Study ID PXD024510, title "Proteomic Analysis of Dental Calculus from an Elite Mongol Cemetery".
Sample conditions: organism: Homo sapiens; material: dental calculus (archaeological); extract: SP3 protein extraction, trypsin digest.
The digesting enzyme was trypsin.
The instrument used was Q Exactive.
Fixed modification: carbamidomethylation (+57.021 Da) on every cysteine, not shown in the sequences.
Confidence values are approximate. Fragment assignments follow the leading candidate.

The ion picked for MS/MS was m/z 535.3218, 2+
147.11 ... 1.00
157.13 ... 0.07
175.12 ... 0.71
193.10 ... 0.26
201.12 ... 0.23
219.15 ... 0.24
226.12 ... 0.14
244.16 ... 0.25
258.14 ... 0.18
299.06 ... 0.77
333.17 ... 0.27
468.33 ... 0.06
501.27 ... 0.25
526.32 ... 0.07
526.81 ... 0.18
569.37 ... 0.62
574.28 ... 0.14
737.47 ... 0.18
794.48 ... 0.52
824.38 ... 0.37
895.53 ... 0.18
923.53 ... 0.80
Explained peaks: y1 +K at 147.11 | y3 +GE at 333.17 | y5 +PA at 501.27 | b4 at 468.33 | b5 +T at 569.37 | b7 +PA at 737.47 | b8 +G at 794.48 | b9 +E at 923.53 | y2-H2O at 258.14 | y9-H2O at 895.53 | precursor-H2O(2+) at 526.32 | precursor-NH3(2+) at 526.81 | internal VT at 201.12 | internal PAG at 226.12
Possible sequences:
  RVIVTPAGEK [98%]
Formula: C47H84N14O14
Theoretical neutral mass: 1068.6291 Da
Bonds covered: 5 of 9
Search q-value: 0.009
Precursor neutral mass: 1068.629 Da
Order taken from the database: R1-V4, P6-A7